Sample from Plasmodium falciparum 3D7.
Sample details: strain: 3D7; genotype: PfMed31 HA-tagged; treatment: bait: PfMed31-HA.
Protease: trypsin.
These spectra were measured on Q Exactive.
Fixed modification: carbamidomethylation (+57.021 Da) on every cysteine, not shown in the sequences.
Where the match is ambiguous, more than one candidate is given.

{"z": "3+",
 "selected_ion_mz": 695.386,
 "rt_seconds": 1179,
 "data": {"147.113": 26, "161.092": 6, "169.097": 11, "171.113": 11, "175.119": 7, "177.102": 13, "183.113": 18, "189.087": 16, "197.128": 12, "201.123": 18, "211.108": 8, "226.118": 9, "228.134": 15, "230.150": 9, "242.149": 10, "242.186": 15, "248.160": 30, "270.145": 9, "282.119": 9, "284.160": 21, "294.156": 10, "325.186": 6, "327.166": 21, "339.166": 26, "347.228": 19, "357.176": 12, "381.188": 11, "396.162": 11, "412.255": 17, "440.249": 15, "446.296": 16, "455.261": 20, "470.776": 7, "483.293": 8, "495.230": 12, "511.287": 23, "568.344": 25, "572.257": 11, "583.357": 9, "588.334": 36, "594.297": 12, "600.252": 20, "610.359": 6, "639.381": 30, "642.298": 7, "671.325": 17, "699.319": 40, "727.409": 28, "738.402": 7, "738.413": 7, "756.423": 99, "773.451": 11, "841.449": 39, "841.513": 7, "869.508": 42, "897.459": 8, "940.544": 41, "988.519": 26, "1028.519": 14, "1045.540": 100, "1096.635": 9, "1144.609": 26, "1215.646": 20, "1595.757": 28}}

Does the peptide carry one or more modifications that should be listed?
Nope.

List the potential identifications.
{"STIKPATGIAVGFNSGHVVTK": "firm, 99%"}

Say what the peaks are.
147.11 (y1), 161.09 (a2), 169.10 (int. PA), 171.11 (int. GI), 183.11 (int. VT-H2O), 189.09 (b2), 201.12 (int. VT), 228.13 (int. AVG), 230.15 (y2-H2O), 242.15 (int. GIA), 242.19 (int. IK), 248.16 (y2), 270.15 (int. PAT), 282.12 (int. SGH), 284.16 (b3-H2O), 294.16 (int. GHV), 327.17 (int. PATG), 347.23 (y3), 381.19 (int. SGHV), 396.16 (int. NSGH), 412.26 (b4-H2O), 440.25 (int. PATGI), 446.30 (y4), 470.78 (b10^2+), 511.29 (int. PATGIA), 583.36 (y5), 727.41 (y7), 738.41 (b8-H2O), 756.42 (b8), 841.45 (y8), 841.51 (a9), 869.51 (b9), 940.54 (b10), 988.52 (y9), 1028.52 (y10-NH3), 1045.54 (y10), 1096.64 (b12), 1144.61 (y11), 1215.65 (y12)

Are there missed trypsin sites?
No site was missed.